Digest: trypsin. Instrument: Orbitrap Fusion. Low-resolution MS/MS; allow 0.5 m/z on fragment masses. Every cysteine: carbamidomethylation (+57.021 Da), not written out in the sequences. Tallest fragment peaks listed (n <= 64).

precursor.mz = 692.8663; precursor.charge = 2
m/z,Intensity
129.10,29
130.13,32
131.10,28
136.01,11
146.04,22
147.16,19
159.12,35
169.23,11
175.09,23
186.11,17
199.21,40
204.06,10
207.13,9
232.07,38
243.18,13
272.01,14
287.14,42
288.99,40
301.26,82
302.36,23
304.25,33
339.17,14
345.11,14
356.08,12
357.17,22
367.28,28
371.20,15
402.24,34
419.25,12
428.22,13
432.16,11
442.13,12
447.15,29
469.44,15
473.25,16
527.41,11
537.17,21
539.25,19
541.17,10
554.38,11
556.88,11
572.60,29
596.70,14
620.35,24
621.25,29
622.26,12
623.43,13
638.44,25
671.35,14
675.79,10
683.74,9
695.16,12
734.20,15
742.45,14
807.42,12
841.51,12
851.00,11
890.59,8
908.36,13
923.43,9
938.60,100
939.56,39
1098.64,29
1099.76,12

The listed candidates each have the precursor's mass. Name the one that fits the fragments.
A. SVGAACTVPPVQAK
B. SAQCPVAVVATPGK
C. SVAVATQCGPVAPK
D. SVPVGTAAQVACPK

It's B: SAQCPVAVVATPGK. How many b and y ions match? 1 for A, 15 for B, 3 for C and 4 for D.

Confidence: confident
Assignments:
mz,ion
147.16,y1
204.06,y2
301.26,y3
402.24,y4
473.25,y5
671.35,y7
742.45,y8
841.51,y9
938.60,y10
1098.64,y11
159.12,b2
287.14,b3
447.15,b4
129.10,y1-H2O
130.13,y1-NH3
186.11,y2-H2O
554.38,y6-H2O
419.25,a4
683.74,precursor-H2O 2+
939.56,y10 M+1
1099.76,y11 M+1